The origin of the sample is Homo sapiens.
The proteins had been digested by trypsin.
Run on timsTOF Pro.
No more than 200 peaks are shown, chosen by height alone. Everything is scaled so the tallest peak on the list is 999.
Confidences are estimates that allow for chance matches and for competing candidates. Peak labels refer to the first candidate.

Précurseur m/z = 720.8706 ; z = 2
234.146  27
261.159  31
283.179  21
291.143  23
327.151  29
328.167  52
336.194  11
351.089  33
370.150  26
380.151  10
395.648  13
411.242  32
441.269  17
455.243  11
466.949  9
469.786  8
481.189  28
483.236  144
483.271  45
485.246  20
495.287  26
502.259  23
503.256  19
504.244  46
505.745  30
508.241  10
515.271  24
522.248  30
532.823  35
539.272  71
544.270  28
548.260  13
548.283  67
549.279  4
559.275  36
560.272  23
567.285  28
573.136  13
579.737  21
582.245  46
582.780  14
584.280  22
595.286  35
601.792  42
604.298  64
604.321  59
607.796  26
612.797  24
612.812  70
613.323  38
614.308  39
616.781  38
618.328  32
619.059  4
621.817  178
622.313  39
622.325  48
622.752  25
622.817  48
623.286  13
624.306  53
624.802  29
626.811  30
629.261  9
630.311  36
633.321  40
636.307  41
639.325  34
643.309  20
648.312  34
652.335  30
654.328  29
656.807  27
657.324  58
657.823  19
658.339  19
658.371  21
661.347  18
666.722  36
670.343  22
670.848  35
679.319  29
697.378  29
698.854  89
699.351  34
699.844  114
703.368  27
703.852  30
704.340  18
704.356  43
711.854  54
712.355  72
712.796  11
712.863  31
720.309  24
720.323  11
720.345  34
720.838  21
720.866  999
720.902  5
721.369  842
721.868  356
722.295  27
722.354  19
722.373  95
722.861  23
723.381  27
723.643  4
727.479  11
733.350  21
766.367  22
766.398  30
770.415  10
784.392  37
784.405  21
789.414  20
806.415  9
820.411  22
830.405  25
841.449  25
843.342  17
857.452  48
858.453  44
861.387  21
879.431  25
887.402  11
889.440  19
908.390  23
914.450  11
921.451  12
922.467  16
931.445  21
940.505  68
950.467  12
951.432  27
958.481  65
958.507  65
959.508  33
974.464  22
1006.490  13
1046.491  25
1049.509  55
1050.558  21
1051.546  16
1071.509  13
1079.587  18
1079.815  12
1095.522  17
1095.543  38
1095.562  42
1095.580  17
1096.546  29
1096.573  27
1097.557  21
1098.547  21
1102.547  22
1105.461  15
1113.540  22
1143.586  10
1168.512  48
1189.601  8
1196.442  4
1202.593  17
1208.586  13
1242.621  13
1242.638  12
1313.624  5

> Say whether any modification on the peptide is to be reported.
No modification to report.

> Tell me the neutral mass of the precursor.
First m/z − 1.00728, then × 2: 1439.727 Da.

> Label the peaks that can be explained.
[(234.146, "y2 +SK"), (657.324, "y6"), (770.415, "y7 +L"), (857.452, "y8 +S"), (958.507, "y9 +T"), (1095.562, "y10 +H"), (548.283, "y10++"), (1242.621, "y11 +F"), (621.817, "y11++"), (670.343, "y12++ +P"), (483.236, "b4"), (584.280, "b5 +T"), (784.405, "b7 +SL"), (921.451, "b8 +H"), (1049.509, "b9 +Q"), (604.298, "b11++ +GT"), (502.259, "y5-H2O"), (639.325, "y6-H2O"), (940.505, "y9-H2O"), (539.272, "y10-H2O++"), (612.812, "y11-H2O++"), (661.347, "y12-H2O++"), (328.167, "b3-H2O"), (327.151, "b6-H2O++"), (766.398, "b7-H2O"), (1189.601, "b11-H2O"), (595.286, "b11-H2O++"), (455.243, "a4"), (711.854, "parent-H2O++"), (712.355, "parent-NH3++"), (720.866, "parent++"), (622.313, "y11++ iso1"), (622.817, "y11++ iso2"), (670.848, "y12++ iso1"), (712.863, "parent-NH3++ iso1"), (721.369, "parent++ iso1"), (721.868, "parent++ iso2"), (722.373, "parent++ iso3"), (858.453, "y8 iso1"), (959.508, "y9 iso1"), (1096.573, "y10 iso1")]

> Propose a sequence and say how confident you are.
TPFHTSLHQGTSK
Confidence: almost certain, 99%
Not ruled out: -

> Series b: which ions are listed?
b4, b5, b7, b8, b9 and b11.

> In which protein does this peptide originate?
Dematin (DMTN, Q08495), residues 274 to 286.

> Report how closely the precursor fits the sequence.
Using the theoretical m/z of 720.8651, one obtains an error of +7.6 ppm.

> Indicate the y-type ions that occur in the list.
y2, y6, y7, y8, y9, y10, y11 and y12.